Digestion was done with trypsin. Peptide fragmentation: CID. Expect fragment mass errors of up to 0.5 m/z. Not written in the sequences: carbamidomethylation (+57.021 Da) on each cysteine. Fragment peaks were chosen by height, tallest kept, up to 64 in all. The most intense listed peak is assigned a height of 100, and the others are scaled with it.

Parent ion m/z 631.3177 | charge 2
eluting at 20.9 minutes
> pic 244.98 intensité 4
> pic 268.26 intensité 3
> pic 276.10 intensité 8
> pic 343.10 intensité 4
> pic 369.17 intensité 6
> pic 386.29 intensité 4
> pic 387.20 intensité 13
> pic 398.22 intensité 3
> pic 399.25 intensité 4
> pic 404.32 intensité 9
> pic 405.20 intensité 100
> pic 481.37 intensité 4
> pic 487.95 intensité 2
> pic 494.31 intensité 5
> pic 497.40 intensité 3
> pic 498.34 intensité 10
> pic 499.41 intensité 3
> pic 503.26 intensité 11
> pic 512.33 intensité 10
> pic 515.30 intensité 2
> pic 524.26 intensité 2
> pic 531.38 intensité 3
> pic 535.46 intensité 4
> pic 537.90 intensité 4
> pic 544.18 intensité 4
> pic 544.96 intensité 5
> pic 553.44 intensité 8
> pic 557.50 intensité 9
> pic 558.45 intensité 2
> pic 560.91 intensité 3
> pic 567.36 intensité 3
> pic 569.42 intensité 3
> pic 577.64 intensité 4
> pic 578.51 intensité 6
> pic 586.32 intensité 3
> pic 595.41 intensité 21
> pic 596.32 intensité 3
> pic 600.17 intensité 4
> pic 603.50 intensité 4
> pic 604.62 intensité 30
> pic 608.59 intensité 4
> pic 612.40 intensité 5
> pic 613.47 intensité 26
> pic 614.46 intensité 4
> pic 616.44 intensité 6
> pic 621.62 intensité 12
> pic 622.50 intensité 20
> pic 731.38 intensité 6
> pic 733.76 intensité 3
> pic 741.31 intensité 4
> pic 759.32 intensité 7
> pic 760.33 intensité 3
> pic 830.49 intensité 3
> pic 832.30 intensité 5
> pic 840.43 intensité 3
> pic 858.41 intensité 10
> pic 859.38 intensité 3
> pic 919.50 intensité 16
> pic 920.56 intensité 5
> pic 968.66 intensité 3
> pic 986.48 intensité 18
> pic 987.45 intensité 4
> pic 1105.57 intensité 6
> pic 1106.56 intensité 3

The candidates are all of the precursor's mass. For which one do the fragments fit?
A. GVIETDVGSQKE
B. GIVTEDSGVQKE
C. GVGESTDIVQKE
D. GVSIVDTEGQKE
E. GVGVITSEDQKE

GVGESTDIVQKE, option C.

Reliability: 0.99
Assignments: {"276.10": "y2", "404.32": "y3", "503.26": "y4", "616.44": "y5", "919.50": "y8", "1105.57": "y10", "343.10": "b4", "531.38": "b6", "759.32": "b8", "858.41": "b9", "986.48": "b10", "386.29": "y3-H2O", "387.20": "y3-NH3", "741.31": "b8-H2O", "840.43": "b9-H2O", "622.50": "p-H2O²⁺", "760.33": "b8 iso1", "859.38": "b9 iso1", "920.56": "y8 iso1", "987.45": "b10 iso1", "1106.56": "y10 iso1"}